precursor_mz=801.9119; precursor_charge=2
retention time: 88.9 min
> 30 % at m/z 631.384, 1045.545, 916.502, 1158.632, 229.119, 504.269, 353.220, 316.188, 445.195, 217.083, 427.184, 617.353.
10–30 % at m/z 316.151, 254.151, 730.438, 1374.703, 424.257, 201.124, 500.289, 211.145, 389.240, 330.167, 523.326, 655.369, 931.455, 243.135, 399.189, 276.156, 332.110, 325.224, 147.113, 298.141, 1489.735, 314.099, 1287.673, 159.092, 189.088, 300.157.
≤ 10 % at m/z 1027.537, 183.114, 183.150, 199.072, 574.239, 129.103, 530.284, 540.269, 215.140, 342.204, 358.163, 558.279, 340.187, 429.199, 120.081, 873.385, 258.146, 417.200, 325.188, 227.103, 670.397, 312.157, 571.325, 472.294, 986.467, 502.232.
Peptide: LN(deam)SELEDALIDLEK, probability 99%
Molecular formula: C69H115N15O28 | Theoretical neutral mass: 1601.8036 Da | Intensity explained: 66% | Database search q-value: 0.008 | Observed mass: 1601.809 Da | Order not fixed by the main ion series: D7-A8
Peak labels: 1045.545: y_9, 916.502: y_8, 1158.632: y_10, 229.119: b_2, 504.269: y_4, 445.195: b_4, 217.083: int. SE, 427.184: b_4-18, 617.353: y_5, 316.151: b_3, 730.438: y_6, 1374.703: y_12, 201.124: a_2, 389.240: y_3, 330.167: int. SEL, 243.135: int. EL, 276.156: y_2, 332.110: int. N(deam)SE, 147.113: y_1, 298.141: b_3-18, 1489.735: y_13, 314.099: int. N(deam)SE-18, 1287.673: y_11, 189.088: int. SE-28, 300.157: int. DAL, 1027.537: y_9-18, 199.072: int. SE-18, 129.103: y_1-18, 530.284: a_5, 540.269: b_5-18, 215.140: int. EL-28, 342.204: int. LID, 358.163: int. LED, 558.279: b_5, 429.199: int. LEDA, 873.385: b_8, 258.146: y_2-18, 417.200: a_4, 312.157: int. SEL-18, 986.467: b_9

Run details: Proteins were subjected to digestion with trypsin. The spectra come from Q Exactive, and fragmentation was by HCD.